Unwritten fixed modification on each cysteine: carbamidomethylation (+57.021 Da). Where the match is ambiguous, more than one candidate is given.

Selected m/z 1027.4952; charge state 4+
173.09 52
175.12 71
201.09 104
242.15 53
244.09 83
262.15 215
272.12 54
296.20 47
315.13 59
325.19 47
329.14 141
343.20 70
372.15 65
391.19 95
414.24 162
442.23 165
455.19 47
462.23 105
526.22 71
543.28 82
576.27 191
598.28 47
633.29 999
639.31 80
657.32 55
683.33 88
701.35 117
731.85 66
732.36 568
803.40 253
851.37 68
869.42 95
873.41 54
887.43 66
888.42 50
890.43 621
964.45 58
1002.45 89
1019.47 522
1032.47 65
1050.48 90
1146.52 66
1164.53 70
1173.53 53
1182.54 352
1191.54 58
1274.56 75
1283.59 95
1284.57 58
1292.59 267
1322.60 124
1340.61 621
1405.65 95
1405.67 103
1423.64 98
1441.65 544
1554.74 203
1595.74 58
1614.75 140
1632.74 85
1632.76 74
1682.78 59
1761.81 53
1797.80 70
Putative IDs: no confident match

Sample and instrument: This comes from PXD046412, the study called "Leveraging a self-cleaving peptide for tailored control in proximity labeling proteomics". The biological material was derived from Homo sapiens. Experimental condition: material: cells; extract: streptavidin pull-down of biotinylated proteins. The digestion used trypsin. Acquired on Q Exactive HF. Fragment m/z values are accurate only to about 0.5.